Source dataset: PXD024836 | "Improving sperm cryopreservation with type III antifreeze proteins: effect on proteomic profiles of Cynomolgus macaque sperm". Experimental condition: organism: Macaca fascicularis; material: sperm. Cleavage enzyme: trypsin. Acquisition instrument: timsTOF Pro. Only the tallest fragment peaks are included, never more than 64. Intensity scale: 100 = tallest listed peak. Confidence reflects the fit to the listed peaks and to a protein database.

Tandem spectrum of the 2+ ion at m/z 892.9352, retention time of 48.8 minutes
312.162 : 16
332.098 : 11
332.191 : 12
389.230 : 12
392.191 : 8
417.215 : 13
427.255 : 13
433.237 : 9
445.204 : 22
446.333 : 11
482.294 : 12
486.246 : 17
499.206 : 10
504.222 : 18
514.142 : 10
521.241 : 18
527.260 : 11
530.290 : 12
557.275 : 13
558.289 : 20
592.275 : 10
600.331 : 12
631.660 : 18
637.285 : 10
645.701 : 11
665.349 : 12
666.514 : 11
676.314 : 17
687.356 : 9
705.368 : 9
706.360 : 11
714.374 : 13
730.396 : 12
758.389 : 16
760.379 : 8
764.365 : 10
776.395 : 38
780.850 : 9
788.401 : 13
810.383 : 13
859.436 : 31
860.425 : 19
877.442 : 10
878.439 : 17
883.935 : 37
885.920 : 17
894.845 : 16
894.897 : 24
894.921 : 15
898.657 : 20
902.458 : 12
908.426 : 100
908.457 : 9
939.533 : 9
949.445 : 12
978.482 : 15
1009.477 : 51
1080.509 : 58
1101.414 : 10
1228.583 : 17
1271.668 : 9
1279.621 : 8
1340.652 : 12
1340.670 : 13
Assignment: IAEMLFATPPSSTYEK (confidence 90%)
Mods: none
Molecular formula: C81H125N17O26S
Calculated monoisotopic mass: 1783.8702 Da
Precursor error: -8.1 ppm
Matched intensity: 41%
Bonds covered: 5 of 15
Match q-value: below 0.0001
Residues the ladder does not order: I1-M4, P9-K16
Peak labels: 417.215 a4; 445.204 b4; 521.241 internal EMLF; 558.289 b5; 687.356 b6-H2O; 705.368 b6; 758.389 b7-H2O; 776.395 b7; 859.436 b8-H2O; 877.442 b8; 883.935 precursor-H2O^2; 908.426 y8; 1009.477 y9; 1080.509 y10; 1340.670 y12